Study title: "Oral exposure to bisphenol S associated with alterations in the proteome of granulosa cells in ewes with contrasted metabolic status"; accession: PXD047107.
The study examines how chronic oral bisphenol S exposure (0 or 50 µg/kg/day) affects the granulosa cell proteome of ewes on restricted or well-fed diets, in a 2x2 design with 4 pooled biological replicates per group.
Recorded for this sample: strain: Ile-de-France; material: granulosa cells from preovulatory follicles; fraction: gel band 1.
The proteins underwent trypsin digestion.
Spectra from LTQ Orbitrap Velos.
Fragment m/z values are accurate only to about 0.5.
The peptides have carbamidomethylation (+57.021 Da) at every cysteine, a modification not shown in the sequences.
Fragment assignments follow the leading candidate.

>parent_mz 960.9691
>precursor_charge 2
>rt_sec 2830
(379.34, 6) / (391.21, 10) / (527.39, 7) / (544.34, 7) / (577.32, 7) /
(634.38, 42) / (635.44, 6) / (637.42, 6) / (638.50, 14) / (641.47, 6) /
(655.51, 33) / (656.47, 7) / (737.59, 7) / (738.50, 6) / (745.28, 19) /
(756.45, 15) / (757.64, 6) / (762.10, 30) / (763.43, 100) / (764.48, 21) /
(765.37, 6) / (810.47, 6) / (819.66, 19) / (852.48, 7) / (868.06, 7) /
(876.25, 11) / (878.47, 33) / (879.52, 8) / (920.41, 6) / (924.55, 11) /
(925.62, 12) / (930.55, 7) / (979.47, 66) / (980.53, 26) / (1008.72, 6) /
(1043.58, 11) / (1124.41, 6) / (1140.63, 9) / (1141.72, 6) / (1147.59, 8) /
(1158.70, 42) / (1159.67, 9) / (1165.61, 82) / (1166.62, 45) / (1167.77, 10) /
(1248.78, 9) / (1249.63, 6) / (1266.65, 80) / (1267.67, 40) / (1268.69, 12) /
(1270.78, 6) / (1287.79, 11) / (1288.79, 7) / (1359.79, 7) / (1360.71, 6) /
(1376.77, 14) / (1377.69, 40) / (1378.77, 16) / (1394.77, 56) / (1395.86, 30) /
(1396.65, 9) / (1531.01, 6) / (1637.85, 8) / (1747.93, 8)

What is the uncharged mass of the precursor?
It comes to 1919.924 Da, via (m/z − 1.00728) × 2.

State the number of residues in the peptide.
17 residues in total.

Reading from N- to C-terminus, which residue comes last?
Arginine, i.e. R.

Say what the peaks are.
391.21 (y3+) | 577.32 (y5+) | 634.38 (y6+) | 763.43 (y7+) | 878.47 (y8+) | 979.47 (y9+) | 1165.61 (y10+) | 1266.65 (y11+) | 1394.77 (y12+) | 762.10 (y13++) | 1637.85 (y14+) | 819.66 (y14++) | 876.25 (y15++) | 527.39 (b5+) | 655.51 (b6+) | 756.45 (b7+) | 1043.58 (b9+) | 1158.70 (b10+) | 1287.79 (b11+) | 1531.01 (b14+) | 1147.59 (y10-H2O+) | 1376.77 (y12-H2O+) | 1377.69 (y12-NH3+) | 810.47 (y14-H2O++) | 637.42 (b6-H2O+) | 638.50 (b6-NH3+) | 924.55 (b8-H2O+) | 925.62 (b8-NH3+) | 1140.63 (b10-H2O+) | 1270.78 (b11-NH3+) | 635.44 (y6+ M+1) | 656.47 (b6+ M+1) | 757.64 (b7+ M+1) | 764.48 (y7+ M+1) | 879.52 (y8+ M+1) | 980.53 (y9+ M+1) | 1159.67 (b10+ M+1) | 1166.62 (y10+ M+1) | 1267.67 (y11+ M+1) | 1288.79 (b11+ M+1) | 1378.77 (y12-NH3+ M+1) | 1395.86 (y12+ M+1)

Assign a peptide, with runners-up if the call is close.
GLIDKQTWTDEGSVSER
Est. probability: 99%
Competing matches: n/a

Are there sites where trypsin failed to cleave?
The sequence shows 1: after K5.

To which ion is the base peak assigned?
Peak at m/z 763.43, assigned y7+: the last 7 residues (EGSVSER), charge 1+.

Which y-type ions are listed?
y3, y5, y6, y7, y8, y9, y10, y11, y12, y13, y14 and y15.

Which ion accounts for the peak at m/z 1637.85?
The annotation at m/z 1637.85 is y14+, which stands for the last 14 residues (DKQTWTDEGSVSER), charge 1+.